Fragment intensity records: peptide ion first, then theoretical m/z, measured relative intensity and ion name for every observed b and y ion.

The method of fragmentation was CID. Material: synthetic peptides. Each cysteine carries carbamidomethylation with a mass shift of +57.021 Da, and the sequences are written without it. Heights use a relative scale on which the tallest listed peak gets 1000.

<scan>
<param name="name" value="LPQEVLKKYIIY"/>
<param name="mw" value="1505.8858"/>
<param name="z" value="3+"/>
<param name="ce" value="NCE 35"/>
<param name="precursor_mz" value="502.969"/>
<MZ>182.081 211.144 295.165 339.203 350.207 408.249 414.255 468.245 470.797 520.331 550.329 567.314 571.313 584.852 606.871 648.882 663.413 680.398 697.408 699.408 808.493 827.503 936.588 940.587 1039.655 1099.651 1168.698 1212.735</MZ>
<rel_int>107 32 41 11 5 8 12 58 31 27 39 34 7 20 117 216 374 29 1000 18 3 4 2 3 5 5 1 1</rel_int>
<ann>"y1" "b2" "y2" "b3" "y5^2+" "y3" "y6^2+" "b4" "y7^2+" "y8^2+" "b9^2+" "b5" "y4" "y9^2+" "b10^2+" "y10^2+" "b11^2+" "b6" "y11^2+" "y5" "b7" "y6" "b8" "y7" "y8" "b9" "y9" "b10"</ann>
</scan>

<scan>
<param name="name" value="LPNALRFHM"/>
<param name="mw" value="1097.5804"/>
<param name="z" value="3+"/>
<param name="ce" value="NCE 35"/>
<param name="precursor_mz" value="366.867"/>
<MZ>144.062 150.058 211.144 287.117 325.187 333.208 352.189 387.708 396.224 406.742 434.186 444.729 475.272 493.255 590.287 665.409 703.371 774.408 812.478 888.451</MZ>
<rel_int>1 20 23 1 7 5 13 5 1 1 2 151 107 1000 2 1 1 2 1 1</rel_int>
<ann>"y2^2+" "y1" "b2" "y2" "b3" "b6^2+" "y5^2+" "y6^2+" "b4" "b7^2+" "y3" "y7^2+" "b8^2+" "y8^2+" "y4" "b6" "y5" "y6" "b7" "y7"</ann>
</scan>

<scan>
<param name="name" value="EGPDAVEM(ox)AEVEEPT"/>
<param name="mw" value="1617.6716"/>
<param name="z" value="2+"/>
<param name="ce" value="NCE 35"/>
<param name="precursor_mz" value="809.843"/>
<MZ>284.124 346.161 399.151 470.188 475.203 569.257 574.272 698.299 703.314 774.352 845.335 916.372 921.387 1045.414 1050.430 1144.483 1149.498 1220.535 1273.525 1335.562 1402.568 1432.615 1499.621</MZ>
<rel_int>3 98 8 10 72 83 136 38 56 65 51 75 31 251 93 280 16 7 297 1 1000 1 1</rel_int>
<ann>"b3" "y3" "b4" "b5" "y4" "b6" "y5" "b7" "y6" "y7" "b8" "b9" "y8" "b10" "y9" "b11" "y10" "y11" "b12" "y12" "b13" "y13" "b14"</ann>
</scan>